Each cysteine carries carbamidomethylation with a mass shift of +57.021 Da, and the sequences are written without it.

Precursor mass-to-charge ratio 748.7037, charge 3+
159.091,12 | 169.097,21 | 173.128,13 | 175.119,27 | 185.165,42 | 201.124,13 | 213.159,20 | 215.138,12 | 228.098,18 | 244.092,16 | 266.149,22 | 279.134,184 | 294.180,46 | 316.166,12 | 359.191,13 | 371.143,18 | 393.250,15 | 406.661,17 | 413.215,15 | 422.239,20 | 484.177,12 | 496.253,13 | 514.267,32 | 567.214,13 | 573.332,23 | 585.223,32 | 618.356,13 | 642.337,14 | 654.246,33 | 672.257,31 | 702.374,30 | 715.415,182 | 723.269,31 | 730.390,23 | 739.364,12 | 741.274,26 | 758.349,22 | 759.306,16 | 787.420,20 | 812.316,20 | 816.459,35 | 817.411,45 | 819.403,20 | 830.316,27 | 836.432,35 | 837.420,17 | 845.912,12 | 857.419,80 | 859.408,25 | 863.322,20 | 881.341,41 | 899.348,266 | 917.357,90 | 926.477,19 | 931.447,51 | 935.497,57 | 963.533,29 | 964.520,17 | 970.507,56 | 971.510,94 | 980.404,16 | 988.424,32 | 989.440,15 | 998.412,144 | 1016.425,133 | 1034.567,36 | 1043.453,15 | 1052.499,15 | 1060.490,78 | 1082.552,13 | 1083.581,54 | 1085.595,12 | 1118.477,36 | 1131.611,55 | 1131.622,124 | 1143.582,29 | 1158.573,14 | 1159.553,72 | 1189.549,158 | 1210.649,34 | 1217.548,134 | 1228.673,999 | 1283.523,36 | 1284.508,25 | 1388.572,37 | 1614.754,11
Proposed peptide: HSDSGTSSASVPPAFTPPQVFK
P(correct): 0.99
Theoretical neutral mass: 2243.0859 Da | Mass error: +1.5 ppm | Explained intensity: 56% | Bond coverage: 14 of 21 | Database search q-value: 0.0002 | Species: Sordaria macrospora
Annotated peaks: [(169.097, "int PA"), (266.149, "int PPA"), (294.180, "y2"), (316.166, "int PAF"), (371.143, "b8-H2O++"), (393.250, "y3"), (406.661, "b9-H2O++"), (413.215, "int PPAF"), (422.239, "int PPQV"), (484.177, "b5"), (514.267, "int PPAFT"), (567.214, "b6-H2O"), (585.223, "b6"), (618.356, "y5"), (654.246, "b7-H2O"), (672.257, "b7"), (715.415, "y6"), (741.274, "b8-H2O"), (812.316, "b9-H2O"), (816.459, "y7"), (830.316, "b9"), (899.348, "b10-H2O"), (917.357, "b10"), (963.533, "y8"), (988.424, "a11"), (998.412, "b11-H2O"), (1016.425, "b11"), (1034.567, "y9"), (1131.622, "y10"), (1210.649, "y11-H2O"), (1228.673, "y11")]

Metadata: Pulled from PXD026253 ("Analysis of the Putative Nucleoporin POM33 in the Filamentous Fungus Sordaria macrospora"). The sample was prepared from Sordaria macrospora. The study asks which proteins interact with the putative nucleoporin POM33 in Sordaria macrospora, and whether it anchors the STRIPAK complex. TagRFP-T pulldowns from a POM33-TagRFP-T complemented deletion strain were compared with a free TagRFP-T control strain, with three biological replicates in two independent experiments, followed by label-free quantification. Sample conditions: material: mycelium; medium: biomalt maize medium (BMM), liquid; time: 3 days growth; extract: anti-TagRFP-T pulldown, in-gel tryptic digest. The protein sample was treated with trypsin for digestion. Instrument of acquisition: Q Exactive HF. Multiply charged fragments may be listed at their singly charged m/z, since the data were charge-deconvoluted.